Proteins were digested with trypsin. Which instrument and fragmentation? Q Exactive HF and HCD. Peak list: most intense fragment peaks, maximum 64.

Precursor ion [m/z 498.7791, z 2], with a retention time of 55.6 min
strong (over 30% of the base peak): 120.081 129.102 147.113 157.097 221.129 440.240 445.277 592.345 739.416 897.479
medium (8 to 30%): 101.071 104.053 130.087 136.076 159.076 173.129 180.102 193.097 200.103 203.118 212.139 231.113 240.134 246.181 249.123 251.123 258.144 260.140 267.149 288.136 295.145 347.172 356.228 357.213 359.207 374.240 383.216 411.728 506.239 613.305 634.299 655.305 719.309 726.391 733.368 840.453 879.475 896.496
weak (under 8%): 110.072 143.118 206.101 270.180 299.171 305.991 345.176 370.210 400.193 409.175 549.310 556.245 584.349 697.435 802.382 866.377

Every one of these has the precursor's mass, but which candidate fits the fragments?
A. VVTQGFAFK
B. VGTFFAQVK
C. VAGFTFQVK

B: VGTFFAQVK. b and y ions matched: 2 for A, 11 for B and 4 for C.

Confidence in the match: confident, 99%
Marked peaks:
* 147.113 = y(1)
* 246.181 = y(2)
* 374.240 = y(3)
* 445.277 = y(4)
* 592.345 = y(5)
* 739.416 = y(6)
* 370.210 = y(6)²⁺
* 840.453 = y(7)
* 897.479 = y(8)
* 157.097 = b(2)
* 258.144 = b(3)
* 130.087 = y(1)-NH3
* 356.228 = y(3)-H2O
* 357.213 = y(3)-NH3
* 411.728 = y(7)-H2O²⁺
* 879.475 = y(8)-H2O
* 440.240 = y(8)-H2O²⁺
* 240.134 = b(3)-H2O
* 733.368 = b(7)-H2O
* 129.102 = a(2)
* 159.076 = internal GT
* 200.103 = internal AQ
* 221.129 = internal TF-CO
* 231.113 = internal TF-H2O
* 249.123 = internal TF
* 267.149 = internal FF-CO
* 295.145 = internal FF
* 299.171 = internal AQV
* 347.172 = internal FAQ
* 101.071 = Imm-Q
* 120.081 = Imm-F